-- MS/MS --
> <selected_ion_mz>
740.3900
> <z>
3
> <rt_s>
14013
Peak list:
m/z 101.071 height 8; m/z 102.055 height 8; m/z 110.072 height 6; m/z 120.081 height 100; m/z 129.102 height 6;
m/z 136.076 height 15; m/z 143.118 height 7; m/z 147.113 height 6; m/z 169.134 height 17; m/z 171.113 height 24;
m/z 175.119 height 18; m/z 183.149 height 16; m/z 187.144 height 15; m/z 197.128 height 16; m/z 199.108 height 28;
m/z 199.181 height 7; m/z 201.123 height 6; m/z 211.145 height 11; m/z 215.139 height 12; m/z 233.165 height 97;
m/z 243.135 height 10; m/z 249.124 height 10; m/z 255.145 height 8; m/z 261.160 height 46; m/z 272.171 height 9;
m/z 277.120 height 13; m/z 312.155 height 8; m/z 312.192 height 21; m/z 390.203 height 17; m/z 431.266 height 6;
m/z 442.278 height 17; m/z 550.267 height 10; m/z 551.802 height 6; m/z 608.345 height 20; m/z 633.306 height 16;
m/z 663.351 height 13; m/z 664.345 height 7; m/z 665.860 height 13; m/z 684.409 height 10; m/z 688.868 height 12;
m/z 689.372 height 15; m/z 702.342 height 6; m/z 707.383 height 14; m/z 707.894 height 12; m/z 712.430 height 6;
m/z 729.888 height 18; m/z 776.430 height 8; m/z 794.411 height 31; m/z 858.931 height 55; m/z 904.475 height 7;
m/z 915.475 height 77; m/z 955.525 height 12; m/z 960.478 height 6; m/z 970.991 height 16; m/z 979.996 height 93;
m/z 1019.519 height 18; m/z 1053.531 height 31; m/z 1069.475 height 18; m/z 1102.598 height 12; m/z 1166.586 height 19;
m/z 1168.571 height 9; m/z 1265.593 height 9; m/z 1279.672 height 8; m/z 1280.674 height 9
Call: LFELEEQDLFRDIQ[Deamidated]GLPR
Certainty: 0.90
Precursor error: +9.5 ppm
Matched intensity: 69%
Bonds covered: 14 of 17
Protein: EH domain-containing protein 2 (EHD2, Q9NZN4)
Residues: 270-287
Organism: Homo sapiens
Neutral mass: 2218.148 Da
Residues the ladder does not order: R11-D12, I13-Q14, G15-L16
Fragment ions: y(1) at 175.119; y(2) at 272.171; y(4) at 442.278; y(6) at 684.409; y(8) at 955.525; y(9) at 1102.598; y(9)^2 at 551.802; y(10)^2 at 608.345; y(11)^2 at 665.860; y(12)^2 at 729.888; y(13)^2 at 794.411; y(14)^2 at 858.931; y(15)^2 at 915.475; y(16)^2 at 979.996; y(17)^2 at 1053.531; b(2) at 261.160; b(3) at 390.203; y(2)-NH3 at 255.145; y(16)-H2O^2 at 970.991; b(11)-NH3^2 at 702.342; a(2) at 233.165; int(GL-CO) at 143.118; int(GL) at 171.113; int(LP-CO) at 183.149; int(LP) at 211.145; int(EL-CO) at 215.139; int(EL) at 243.135; int(FE-CO) at 249.124; int(FE) at 277.120; immonium Q at 101.071; immonium E at 102.055; immonium F at 120.081

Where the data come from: This one is from Homo sapiens. The sample: material: cells; extract: HLA class I bound peptides (immunoprecipitation); fraction: SCX fraction 2. The fragments were produced by HCD.